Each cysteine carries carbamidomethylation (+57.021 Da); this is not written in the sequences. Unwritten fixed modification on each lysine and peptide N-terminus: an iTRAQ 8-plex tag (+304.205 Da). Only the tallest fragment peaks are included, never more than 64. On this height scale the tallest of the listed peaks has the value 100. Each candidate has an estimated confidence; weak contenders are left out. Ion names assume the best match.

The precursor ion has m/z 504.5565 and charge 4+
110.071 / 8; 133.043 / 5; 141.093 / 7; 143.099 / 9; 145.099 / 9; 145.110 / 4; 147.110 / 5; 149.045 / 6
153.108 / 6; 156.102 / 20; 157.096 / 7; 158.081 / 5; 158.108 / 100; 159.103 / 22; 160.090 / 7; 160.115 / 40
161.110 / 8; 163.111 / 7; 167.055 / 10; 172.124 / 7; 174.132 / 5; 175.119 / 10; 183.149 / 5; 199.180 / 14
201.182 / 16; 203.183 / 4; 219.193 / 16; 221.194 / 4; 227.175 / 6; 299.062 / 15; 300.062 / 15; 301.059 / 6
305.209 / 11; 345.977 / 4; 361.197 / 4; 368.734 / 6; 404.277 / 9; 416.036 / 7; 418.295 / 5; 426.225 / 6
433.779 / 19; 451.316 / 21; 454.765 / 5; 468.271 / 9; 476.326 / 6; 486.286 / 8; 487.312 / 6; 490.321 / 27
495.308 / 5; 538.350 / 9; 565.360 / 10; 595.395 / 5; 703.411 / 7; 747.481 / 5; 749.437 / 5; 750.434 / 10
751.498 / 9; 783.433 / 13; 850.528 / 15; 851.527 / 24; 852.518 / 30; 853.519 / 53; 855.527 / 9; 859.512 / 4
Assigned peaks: y1 +K = 451.316, y2 +S = 538.350, b2++ +EK = 433.779, b3++ +L = 490.321, imm(C(cam)) = 133.043, intact tag = 305.209
Proposed sequence: EKLPLCQSK
Chance of being right: 90%
Also possible: none found
Formula: C68[13C]21H155N22[15N]3O24S; Precursor error: -2.2 ppm; Residues whose order the peaks leave open: E1-K2, P4-Q7

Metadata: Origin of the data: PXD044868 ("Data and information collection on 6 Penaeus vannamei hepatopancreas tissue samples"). Source organism: Penaeus vannamei. Digested with trypsin. Instrument = Q Exactive HF.